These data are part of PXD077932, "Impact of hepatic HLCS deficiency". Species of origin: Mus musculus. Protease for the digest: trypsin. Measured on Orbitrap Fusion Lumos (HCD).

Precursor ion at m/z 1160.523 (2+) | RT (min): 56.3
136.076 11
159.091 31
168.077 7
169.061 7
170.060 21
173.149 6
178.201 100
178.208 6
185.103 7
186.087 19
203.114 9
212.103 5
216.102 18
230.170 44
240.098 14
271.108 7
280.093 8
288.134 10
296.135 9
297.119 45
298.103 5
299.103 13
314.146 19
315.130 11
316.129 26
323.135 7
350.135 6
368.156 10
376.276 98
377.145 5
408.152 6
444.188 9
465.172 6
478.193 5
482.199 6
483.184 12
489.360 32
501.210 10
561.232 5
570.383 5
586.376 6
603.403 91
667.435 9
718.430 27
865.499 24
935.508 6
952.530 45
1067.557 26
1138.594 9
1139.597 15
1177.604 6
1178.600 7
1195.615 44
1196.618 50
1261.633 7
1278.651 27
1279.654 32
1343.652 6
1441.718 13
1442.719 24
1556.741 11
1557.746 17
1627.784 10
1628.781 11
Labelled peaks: 136.076 -> Imm-Y; 159.091 -> Imm-W; 186.087 -> QG internal; 230.170 -> intact tag; 288.134 -> a2; 297.119 -> EQG-18 internal; 314.146 -> QGQ internal; 315.130 -> EQG internal; 316.129 -> b2; 350.135 -> ADY internal; 376.276 -> y1; 377.145 -> FDN internal; 444.188 -> b3; 478.193 -> QADY internal; 489.360 -> y2; 501.210 -> b4; 586.376 -> y3-17; 603.403 -> y3; 718.430 -> y4; 865.499 -> y5; 935.508 -> y6-17; 952.530 -> y6; 1067.557 -> y7; 1138.594 -> y8; 1177.604 -> y9-18; 1178.600 -> y9-17; 1195.615 -> y9; 1196.618 -> y9 isotope; 1278.651 -> y10-64; 1279.654 -> y10-64 isotope; 1441.718 -> y11-64; 1556.741 -> y12-64; 1557.746 -> y12-64 isotope; 1627.784 -> y13-64; 1628.781 -> y13-64 isotope
Likeliest peptide: WEQGQADYM(ox)GADSFDNIK(tmt), probability 99%
Modified residues: oxidation on M9 and a TMT 6/10/11-plex tag on K18; Share of listed intensity explained: 70%; Backbone bonds with an ion: 12 of 17; Precursor neutral mass: 2319.031 Da